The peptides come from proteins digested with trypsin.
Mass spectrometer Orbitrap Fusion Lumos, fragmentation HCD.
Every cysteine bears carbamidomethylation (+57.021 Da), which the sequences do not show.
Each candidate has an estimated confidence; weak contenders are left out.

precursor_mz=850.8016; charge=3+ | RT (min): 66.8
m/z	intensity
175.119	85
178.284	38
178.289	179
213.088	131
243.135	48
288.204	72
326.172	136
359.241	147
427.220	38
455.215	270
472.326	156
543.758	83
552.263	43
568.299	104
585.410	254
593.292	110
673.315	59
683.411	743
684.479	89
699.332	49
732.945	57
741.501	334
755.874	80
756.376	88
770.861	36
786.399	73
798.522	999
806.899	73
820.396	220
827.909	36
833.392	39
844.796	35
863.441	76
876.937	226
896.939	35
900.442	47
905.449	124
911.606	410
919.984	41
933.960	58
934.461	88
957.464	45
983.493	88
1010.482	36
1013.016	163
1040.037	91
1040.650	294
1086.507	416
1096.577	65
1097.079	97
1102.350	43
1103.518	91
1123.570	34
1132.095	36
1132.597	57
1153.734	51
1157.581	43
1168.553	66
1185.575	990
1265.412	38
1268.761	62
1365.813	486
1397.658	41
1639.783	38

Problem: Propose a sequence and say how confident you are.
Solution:
1. GLYAHMLNGEVPDLELGGVLIALR | 99%

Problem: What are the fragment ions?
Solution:
| m/z | ion |
|---|---|
| 175.119 | y1 |
| 213.088 | PD internal |
| 243.135 | LE internal |
| 288.204 | y2 |
| 326.172 | EVP internal |
| 359.241 | y3 |
| 455.215 | PDLE internal |
| 472.326 | y4 |
| 543.758 | b10²⁺ |
| 568.299 | PDLEL internal |
| 585.410 | y5 |
| 593.292 | b11²⁺ |
| 673.315 | b6 |
| 683.411 | y13²⁺ |
| 684.479 | y6 |
| 699.332 | b13²⁺ |
| 732.945 | y14²⁺ |
| 741.501 | y7 |
| 755.874 | b14²⁺ |
| 756.376 | b14²⁺ M+1 |
| 786.399 | b7 |
| 798.522 | y8 |
| 820.396 | b15²⁺ |
| 844.796 | prec-H2O³⁺ |
| 876.937 | b16²⁺ |
| 896.939 | b17-NH3²⁺ |
| 900.442 | b8 |
| 905.449 | b17²⁺ |
| 911.606 | y9 |
| 933.960 | b18²⁺ |
| 934.461 | b18²⁺ M+1 |
| 957.464 | b9 |
| 983.493 | b19²⁺ |
| 1040.037 | b20²⁺ |
| 1040.650 | y10 |
| 1086.507 | b10 |
| 1096.577 | b21²⁺ |
| 1097.079 | b21²⁺ M+1 |
| 1132.095 | b22²⁺ |
| 1132.597 | b22²⁺ M+1 |
| 1153.734 | y11 |
| 1157.581 | a11 |
| 1168.553 | b11-NH3 |
| 1185.575 | b11 |
| 1268.761 | y12 |
| 1365.813 | y13 |
| 1397.658 | b13 |
| 1639.783 | b15 |

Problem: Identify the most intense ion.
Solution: The identity of the m/z 798.522 peak is y8: the last 8 residues (GGVLIALR), charge 1+.